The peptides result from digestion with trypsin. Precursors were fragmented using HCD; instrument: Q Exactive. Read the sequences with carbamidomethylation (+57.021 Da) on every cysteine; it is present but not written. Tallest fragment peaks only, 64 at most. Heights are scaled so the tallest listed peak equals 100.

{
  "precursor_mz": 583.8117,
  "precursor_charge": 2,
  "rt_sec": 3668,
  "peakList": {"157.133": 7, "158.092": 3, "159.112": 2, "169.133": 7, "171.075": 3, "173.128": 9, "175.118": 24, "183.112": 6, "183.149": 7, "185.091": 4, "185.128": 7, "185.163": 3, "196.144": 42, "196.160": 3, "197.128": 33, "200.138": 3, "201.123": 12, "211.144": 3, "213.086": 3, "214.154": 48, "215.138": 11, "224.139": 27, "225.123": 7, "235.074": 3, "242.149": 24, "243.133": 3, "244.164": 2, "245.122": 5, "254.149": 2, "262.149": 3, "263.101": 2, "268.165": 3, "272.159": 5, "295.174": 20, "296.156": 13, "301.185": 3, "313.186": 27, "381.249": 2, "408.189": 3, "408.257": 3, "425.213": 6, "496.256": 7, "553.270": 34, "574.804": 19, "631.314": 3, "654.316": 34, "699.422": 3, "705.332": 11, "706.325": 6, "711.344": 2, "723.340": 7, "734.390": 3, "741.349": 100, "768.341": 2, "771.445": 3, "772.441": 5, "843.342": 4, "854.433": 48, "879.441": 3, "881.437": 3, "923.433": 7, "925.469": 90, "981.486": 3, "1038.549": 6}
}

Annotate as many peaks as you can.
m/z 175.118: y1
m/z 262.149: y2
m/z 425.213: y3
m/z 553.270: y5
m/z 654.316: y6
m/z 741.349: y7
m/z 854.433: y8
m/z 925.469: y9
m/z 1038.549: y10
m/z 242.149: b2
m/z 313.186: b3
m/z 158.092: y1-NH3
m/z 245.122: y2-NH3
m/z 408.189: y3-NH3
m/z 723.340: y7-H2O
m/z 224.139: b2-H2O
m/z 225.123: b2-NH3
m/z 295.174: b3-H2O
m/z 296.156: b3-NH3
m/z 408.257: b4-H2O
m/z 214.154: a2
m/z 574.804: p-H2O^2
m/z 157.133: internal LA-CO
m/z 173.128: internal LS-CO
m/z 183.112: internal LS-H2O
m/z 185.128: internal LA
m/z 201.123: internal LS
m/z 254.149: internal ALS-H2O
m/z 272.159: internal ALS

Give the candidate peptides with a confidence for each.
{"QLALSTGAYSR": "99%"}

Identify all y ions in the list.
y1, y2, y3, y5, y6, y7, y8, y9 and y10.

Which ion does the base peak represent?
At m/z 741.349 the ion is y7, which denotes the last 7 residues (STGAYSR), charge 1+.

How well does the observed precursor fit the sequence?
The mass error is -0.2 ppm, as the calculated m/z is 583.8118.